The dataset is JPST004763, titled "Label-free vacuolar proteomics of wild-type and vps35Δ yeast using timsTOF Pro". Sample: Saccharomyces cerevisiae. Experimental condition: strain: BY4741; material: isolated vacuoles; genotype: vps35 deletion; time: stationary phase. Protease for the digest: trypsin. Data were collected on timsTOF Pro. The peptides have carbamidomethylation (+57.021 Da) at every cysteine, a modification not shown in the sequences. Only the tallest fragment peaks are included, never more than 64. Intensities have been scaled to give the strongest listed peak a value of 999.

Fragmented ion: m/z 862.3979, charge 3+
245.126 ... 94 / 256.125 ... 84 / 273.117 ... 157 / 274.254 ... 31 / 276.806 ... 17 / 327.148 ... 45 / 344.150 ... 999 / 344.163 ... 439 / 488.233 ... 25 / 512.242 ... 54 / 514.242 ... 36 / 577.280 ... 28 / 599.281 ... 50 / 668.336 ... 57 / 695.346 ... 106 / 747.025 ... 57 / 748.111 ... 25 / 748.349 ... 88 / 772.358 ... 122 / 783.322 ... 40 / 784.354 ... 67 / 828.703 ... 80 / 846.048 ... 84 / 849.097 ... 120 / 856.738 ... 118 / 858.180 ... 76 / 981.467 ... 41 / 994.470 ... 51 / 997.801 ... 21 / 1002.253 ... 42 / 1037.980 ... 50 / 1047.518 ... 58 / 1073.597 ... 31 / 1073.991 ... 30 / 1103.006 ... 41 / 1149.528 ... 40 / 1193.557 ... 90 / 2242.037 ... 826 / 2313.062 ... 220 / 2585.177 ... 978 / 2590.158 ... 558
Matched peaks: b4 344.150, prec 2585.177, y22 2242.037, y23 2313.062, b3 273.117, prec-NH3³⁺ 856.738, b14²⁺ 695.346, a3 245.126, b6 512.242, b7 599.281
ID: NSAAPASPLSNEHITSSTNSGSDANR
P(correct): 60%
Other candidates: -